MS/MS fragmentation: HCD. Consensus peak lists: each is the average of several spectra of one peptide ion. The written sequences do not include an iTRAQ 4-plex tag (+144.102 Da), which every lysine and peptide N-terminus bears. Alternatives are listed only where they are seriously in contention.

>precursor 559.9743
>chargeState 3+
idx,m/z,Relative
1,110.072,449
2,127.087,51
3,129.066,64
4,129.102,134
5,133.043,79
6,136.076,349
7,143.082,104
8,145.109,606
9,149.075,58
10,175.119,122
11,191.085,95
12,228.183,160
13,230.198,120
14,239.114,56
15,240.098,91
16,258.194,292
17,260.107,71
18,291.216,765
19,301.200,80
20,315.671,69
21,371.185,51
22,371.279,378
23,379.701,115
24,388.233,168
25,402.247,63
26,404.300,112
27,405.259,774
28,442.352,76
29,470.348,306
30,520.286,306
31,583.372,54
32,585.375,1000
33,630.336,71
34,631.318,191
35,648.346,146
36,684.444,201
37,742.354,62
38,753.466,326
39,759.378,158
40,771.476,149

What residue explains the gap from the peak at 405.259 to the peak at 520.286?
Difference 115.027, in line with aspartate (D) (residue mass 115.027).

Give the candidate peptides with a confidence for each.
ILVDVSMQQDNK
Confidence: 99%

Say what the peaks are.
- 291.216: y1
- 405.259: y2
- 520.286: y3
- 648.346: y4
- 258.194: b1
- 371.279: b2
- 470.348: b3
- 585.375: b4
- 684.444: b5
- 771.476: b6
- 388.233: y2-NH3
- 630.336: y4-H2O
- 631.318: y4-NH3
- 315.671: y4-H2O 2+
- 759.378: y5-NH3
- 379.701: y5-H2O 2+
- 753.466: b6-H2O
- 230.198: a1
- 442.352: a3
- 260.107: MQ internal
- 145.109: intact tag

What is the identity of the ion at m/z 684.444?
The ion at m/z 684.444 is b5, corresponding to the first 5 residues (ILVDV), charge 1+.

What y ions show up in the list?
y1, y2, y3 and y4.